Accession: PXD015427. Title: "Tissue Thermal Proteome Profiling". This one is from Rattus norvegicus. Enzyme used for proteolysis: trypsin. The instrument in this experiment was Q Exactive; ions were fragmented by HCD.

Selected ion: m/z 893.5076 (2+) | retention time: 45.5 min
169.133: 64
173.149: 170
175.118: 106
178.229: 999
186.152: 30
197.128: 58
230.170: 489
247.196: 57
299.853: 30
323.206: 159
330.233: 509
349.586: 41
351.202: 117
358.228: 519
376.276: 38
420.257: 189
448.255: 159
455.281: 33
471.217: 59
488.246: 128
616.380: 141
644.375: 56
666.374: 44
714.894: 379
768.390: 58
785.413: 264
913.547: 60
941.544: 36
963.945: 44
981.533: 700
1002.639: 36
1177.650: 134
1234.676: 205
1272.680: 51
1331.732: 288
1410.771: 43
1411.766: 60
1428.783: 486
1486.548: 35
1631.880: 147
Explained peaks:
ion	m/z
internal-PV-28	169.133
y1	175.118
internal-PV	197.128
cleaved tag	230.170
a1	330.233
internal-PGPV	351.202
b1	358.228
internal-PPGPV	448.255
b2	455.281
y4-17	471.217
y4	488.246
y13^2	666.374
y14^2	714.894
y7-17	768.390
y7	785.413
y9	981.533
y11	1177.650
y12	1234.676
y13	1331.732
y14-18	1410.771
y14-17	1411.766
y14	1428.783
Match: (+229.16)-QPPGPVPVPSLPSER, probability 99%
Precursor error: +1.0 ppm
Matched intensity: 68%
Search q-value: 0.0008
Precursor neutral mass: 1785.001 Da
Order not shown by the fragments: P5-V6, P7-V8, P9-L11, P12-E14